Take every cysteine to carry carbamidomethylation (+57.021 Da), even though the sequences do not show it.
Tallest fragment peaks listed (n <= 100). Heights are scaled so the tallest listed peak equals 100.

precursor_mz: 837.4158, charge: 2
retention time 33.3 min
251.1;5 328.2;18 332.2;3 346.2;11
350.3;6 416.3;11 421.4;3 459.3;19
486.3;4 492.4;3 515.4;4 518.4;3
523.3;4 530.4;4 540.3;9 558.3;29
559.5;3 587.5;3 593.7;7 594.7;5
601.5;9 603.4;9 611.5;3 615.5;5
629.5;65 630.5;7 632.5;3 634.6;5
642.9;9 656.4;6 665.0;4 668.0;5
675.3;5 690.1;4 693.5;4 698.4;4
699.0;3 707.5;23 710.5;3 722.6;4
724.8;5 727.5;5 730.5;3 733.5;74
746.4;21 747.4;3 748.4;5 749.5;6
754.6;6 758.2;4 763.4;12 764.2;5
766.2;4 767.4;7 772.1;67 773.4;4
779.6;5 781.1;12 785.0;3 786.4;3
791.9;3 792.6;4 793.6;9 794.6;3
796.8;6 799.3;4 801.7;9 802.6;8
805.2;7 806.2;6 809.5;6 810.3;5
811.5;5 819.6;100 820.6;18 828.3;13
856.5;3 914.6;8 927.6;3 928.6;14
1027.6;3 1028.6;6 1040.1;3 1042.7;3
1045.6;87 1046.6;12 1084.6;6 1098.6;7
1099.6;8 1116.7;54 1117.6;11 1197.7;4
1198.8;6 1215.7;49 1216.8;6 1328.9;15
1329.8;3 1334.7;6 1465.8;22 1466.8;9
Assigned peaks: y4 (518.4); y5 (632.5); y6 (746.4); y9 (1045.6); y10 (1116.7); y11 (1215.7); y12 (1328.9); y13 (1465.8); y13(2+) (733.5); b3 (346.2); b4 (459.3); b5 (558.3); b6 (629.5); b9 (928.6); b10 (1042.7); b12(2+) (642.9); b13(2+) (707.5); b14(2+) (772.1); y9-H2O (1027.6); y9-NH3 (1028.6); y10-H2O (1098.6); y10-NH3 (1099.6); y11-H2O (1197.7); b3-H2O (328.2); b5-H2O (540.3); b6-H2O (611.5); a5 (530.4); a6 (601.5); prec-H2O(2+) (828.3); b5 iso1 (559.5); b6 iso1 (630.5); y6 iso1 (747.4); y9 iso1 (1046.6); y10 iso1 (1117.6); y11 iso1 (1216.8); y12 iso1 (1329.8); y13 iso1 (1466.8)
What it could be:
* AHHIVAPSDNNKEEL (confidence 99%)
Mods: none
Precursor error: +0.1 ppm
Matched intensity: 62%
Backbone bonds with an ion: 11 of 14
Protein: Thymidine kinase (tdk, P65230)
Location: 185-199
Taxon: Staphylococcus aureus
Neutral mass: 1672.817 Da
Residues whose order the peaks leave open: A1-H2, P7-D9

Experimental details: The specimen is from Staphylococcus aureus subsp. aureus str. Newman. The protease used was trypsin. Ions fragmented via CID. Low-resolution MS/MS; allow 0.5 m/z on fragment masses.